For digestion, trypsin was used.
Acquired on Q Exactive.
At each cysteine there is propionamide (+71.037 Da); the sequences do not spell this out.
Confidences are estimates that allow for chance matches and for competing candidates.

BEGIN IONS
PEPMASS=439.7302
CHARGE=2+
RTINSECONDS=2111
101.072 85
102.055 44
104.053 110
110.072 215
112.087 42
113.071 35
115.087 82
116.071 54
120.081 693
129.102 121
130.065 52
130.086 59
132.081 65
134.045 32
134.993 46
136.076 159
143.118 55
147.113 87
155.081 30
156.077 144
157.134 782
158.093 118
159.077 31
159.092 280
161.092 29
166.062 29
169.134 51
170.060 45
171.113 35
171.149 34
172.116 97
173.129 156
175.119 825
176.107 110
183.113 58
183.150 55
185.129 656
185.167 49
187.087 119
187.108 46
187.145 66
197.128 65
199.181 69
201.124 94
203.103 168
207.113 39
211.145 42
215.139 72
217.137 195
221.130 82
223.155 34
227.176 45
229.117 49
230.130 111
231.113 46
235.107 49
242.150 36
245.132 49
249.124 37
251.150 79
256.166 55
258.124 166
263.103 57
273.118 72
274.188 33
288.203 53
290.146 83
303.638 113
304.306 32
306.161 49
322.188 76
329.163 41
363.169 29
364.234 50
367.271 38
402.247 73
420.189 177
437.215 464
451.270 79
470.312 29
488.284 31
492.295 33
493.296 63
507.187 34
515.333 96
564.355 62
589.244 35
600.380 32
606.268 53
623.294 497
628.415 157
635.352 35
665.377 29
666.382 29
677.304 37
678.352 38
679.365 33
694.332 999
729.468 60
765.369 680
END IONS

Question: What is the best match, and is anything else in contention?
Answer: LAAWFDR
Probability: 99%

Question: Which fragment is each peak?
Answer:
- y(5), 694.332
- y(1), 175.119
- a(2), 157.134
- imm F, 120.081
- y(6), 765.369
- b(2), 185.129
- y(4), 623.294
- y(3), 437.215
- imm W, 159.092
- y(3)-NH3, 420.189
- int(AW), 258.124
- y(1)-NH3, 158.093
- y(4)-NH3++, 303.638
- int(AW-CO), 230.130
- y(2), 290.146
- y(2)-NH3, 273.118
- int(FD), 263.103
- b(3), 256.166
- y(4)-NH3, 606.268
- int(FD-CO), 235.107
- imm R-NH3, 112.087
- int(AAW), 329.163
- y(5)-NH3, 677.304

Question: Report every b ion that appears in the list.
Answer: b2 and b3.

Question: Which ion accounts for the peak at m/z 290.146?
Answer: m/z 290.146 corresponds to y(2), i.e. the last 2 residues (DR), charge 1+.

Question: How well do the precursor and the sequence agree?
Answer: Calculated m/z: 439.7296; error: +1.4 ppm.